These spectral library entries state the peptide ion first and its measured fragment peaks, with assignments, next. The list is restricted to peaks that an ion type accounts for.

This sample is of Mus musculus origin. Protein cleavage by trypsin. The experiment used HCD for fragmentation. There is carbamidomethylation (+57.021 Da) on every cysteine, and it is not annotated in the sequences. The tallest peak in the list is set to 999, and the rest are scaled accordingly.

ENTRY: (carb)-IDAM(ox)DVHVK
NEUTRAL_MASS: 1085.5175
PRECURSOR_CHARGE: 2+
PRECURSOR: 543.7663
mz	rel. int.	Annotation
129.103	999	a1+
930.438	311	y8+
866.435	287	y8-CH4SO+
157.098	276	b1+
383.240	263	y3+
597.335	178	y5+
272.124	172	b2+
147.113	168	y1+
237.135	168	int(VH)
110.072	166	immonium H
815.411	165	y7+
744.370	148	y6+
482.309	129	y4+
751.409	123	y7-CH4SO+
130.086	99	y1-NH3+
680.376	59	y6-CH4SO+
246.181	49	y2+
$$$$
Est. probability: 85%